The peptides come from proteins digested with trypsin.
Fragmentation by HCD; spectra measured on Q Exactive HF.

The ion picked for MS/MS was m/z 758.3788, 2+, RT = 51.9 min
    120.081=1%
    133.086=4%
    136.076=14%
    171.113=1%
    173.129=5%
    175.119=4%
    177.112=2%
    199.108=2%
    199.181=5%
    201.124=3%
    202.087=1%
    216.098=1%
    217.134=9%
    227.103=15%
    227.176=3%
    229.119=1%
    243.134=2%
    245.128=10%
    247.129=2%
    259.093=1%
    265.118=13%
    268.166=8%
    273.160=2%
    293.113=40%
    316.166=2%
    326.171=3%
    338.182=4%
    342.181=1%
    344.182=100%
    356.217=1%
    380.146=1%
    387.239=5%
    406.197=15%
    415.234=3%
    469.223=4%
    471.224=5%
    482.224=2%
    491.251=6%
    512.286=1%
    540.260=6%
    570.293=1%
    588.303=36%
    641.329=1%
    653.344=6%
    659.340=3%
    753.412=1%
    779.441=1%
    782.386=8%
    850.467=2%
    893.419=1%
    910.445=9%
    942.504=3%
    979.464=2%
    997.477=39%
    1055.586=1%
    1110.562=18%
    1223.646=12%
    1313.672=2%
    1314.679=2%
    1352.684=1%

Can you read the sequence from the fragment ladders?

The precursor sits at m/z 758.3788 with charge 2+, so the neutral mass is 1514.743 Da.

The y-ion series, read from the C-terminus, with a start of 19.018 (water plus a proton):
y1 175.119: +156.101 = R
y2 338.182: +163.063 = Y
y3 469.223: +131.041 = M
y4 540.260: +71.037 = A
y5 653.344: +113.084 = L/I
y6 782.386: +129.042 = E
y7 910.445: +128.059 = Q
y8 997.477: +87.032 = S
y9 1110.562: +113.085 = L/I
y10 1223.646: +113.084 = L/I
y11 1352.684: +129.038 = E
Gap from the last y ion to MH+: 163.07 = Y

b ladder, starting at 1.007 for a proton, read from the N-terminus:
b2 293.113: +292.106 = a gap consistent with E + Y
b3 406.197: +113.084 = L/I

Spectrum assigned to YELLSQELAMYR (calc. 1514.744 Da). The mass differences alone cannot distinguish L from I.

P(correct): 0.99
Explained peaks:
  175.12 y1+
  338.18 y2+
  469.22 y3+
  540.26 y4+
  653.34 y5+
  782.39 y6+
  910.45 y7+
  997.48 y8+
  1110.56 y9+
  1223.65 y10+
  1352.68 y11+
  293.11 b2+
  406.20 b3+
  893.42 y7-NH3+
  979.46 y8-H2O+
  588.30 b5-H2O+
  265.12 a2+
  173.13 internal LS-CO
  199.18 internal LL-CO
  201.12 internal LS
  216.10 internal SQ
  227.18 internal LL
  243.13 internal EL
  356.22 internal ELL
  136.08 imm. Y